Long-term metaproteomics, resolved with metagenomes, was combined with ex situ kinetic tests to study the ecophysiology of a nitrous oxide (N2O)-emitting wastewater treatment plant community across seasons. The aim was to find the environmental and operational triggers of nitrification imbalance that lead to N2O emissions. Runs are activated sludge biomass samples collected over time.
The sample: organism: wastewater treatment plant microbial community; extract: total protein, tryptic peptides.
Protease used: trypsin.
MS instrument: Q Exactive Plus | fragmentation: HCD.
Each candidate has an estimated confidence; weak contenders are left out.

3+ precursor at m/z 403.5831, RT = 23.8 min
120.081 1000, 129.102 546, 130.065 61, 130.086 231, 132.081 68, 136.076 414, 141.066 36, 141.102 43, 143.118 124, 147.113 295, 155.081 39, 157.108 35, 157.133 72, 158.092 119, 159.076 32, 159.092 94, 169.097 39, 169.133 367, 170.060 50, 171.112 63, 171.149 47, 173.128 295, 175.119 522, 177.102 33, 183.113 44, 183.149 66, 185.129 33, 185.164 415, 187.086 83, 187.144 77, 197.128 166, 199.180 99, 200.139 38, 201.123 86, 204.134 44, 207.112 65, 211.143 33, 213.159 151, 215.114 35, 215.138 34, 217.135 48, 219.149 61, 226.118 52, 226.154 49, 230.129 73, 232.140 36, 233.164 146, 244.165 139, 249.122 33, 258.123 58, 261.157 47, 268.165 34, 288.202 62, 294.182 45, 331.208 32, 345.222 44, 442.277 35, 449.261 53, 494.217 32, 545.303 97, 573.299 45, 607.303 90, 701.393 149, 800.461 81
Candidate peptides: {"LVVPVAERPTK": "highly likely"}
Modifications: none
Molecular formula: C55H97N15O15
Monoisotopic mass: 1207.7289 Da
Bond coverage: 5 of 10
Residues whose order the peaks leave open: L1-V2, A6-T10
Peak annotations:
120.081 1000 "unknown", 129.102 546 "y1-18", 130.065 61 "unknown", 130.086 231 "y1-17", 132.081 68 "unknown", 136.076 414 "unknown", 141.066 36 "unknown", 141.102 43 "unknown", 143.118 124 "unknown", 147.113 295 "y1", 155.081 39 "unknown", 157.108 35 "unknown", 157.133 72 "unknown", 158.092 119 "unknown", 159.076 32 "unknown", 159.092 94 "unknown", 169.097 39 "unknown", 169.133 367 "unknown", 170.060 50 "unknown", 171.112 63 "unknown", 171.149 47 "unknown", 173.128 295 "unknown", 175.119 522 "unknown", 177.102 33 "unknown", 183.113 44 "unknown", 183.149 66 "unknown", 185.129 33 "unknown", 185.164 415 "a2", 187.086 83 "unknown", 187.144 77 "unknown", 197.128 166 "unknown", 199.180 99 "unknown", 200.139 38 "unknown", 201.123 86 "unknown", 204.134 44 "unknown", 207.112 65 "unknown", 211.143 33 "unknown", 213.159 151 "b2", 215.114 35 "unknown", 215.138 34 "unknown", 217.135 48 "unknown", 219.149 61 "unknown", 226.118 52 "unknown", 226.154 49 "unknown", 230.129 73 "unknown", 232.140 36 "unknown", 233.164 146 "unknown", 244.165 139 "unknown", 249.122 33 "unknown", 258.123 58 "unknown", 261.157 47 "unknown", 268.165 34 "unknown", 288.202 62 "unknown", 294.182 45 "unknown", 331.208 32 "unknown", 345.222 44 "unknown", 442.277 35 "unknown", 449.261 53 "y8^2", 494.217 32 "unknown", 545.303 97 "unknown", 573.299 45 "unknown", 607.303 90 "unknown", 701.393 149 "y6", 800.461 81 "y7"